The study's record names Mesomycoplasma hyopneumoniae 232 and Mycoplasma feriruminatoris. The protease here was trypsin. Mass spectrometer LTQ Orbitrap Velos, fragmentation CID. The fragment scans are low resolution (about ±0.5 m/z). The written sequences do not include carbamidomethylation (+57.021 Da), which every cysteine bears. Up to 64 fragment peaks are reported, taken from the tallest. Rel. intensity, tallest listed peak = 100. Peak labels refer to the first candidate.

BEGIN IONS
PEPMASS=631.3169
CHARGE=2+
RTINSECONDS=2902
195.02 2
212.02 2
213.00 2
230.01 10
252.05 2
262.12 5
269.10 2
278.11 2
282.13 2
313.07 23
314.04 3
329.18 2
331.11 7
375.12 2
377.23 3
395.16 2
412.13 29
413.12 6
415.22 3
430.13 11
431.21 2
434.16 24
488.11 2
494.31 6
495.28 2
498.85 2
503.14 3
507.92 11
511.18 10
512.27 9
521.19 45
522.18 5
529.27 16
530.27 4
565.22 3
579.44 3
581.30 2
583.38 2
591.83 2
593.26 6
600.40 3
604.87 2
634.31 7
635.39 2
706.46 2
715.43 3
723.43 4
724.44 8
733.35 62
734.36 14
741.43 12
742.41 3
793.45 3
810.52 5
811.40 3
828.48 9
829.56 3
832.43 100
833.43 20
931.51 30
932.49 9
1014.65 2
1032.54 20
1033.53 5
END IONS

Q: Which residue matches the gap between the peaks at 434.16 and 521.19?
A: The spacing comes out at 87.03. That corresponds to serine (S), residue mass 87.03.

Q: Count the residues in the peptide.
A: The peptide has 12 residues.

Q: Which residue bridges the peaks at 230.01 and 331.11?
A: gap=101.10; residue=threonine (T); residue mass=101.05

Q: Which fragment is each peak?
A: 262.12: y2 | 377.23: y3 | 434.16: y4 | 521.19: y5 | 634.31: y6 | 733.35: y7 | 832.43: y8 | 931.51: y9 | 1032.54: y10 | 230.01: b2 | 331.11: b3 | 430.13: b4 | 529.27: b5 | 741.43: b7 | 828.48: b8 | 503.14: y5-H2O | 715.43: y7-H2O | 507.92: y10-H2O^2 | 212.02: b2-H2O | 213.00: b2-NH3 | 313.07: b3-H2O | 412.13: b4-H2O | 511.18: b5-H2O | 723.43: b7-H2O | 724.44: b7-NH3 | 431.21: b4 13C | 522.18: y5 13C | 530.27: b5 13C | 635.39: y6 13C | 734.36: y7 13C | 742.41: b7 13C | 829.56: b8 13C | 833.43: y8 13C | 932.49: y9 13C | 1033.53: y10 13C

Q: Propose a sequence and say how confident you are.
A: NDTVVVLSGDDK
Reliability: confident, 99%
Also possible: none close

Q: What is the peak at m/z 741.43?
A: Ion b7 is the peak at m/z 741.43: the first 7 residues (NDTVVVL), charge 1+.

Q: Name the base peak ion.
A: m/z 832.43 corresponds to y8, i.e. the last 8 residues (VVLSGDDK), charge 1+.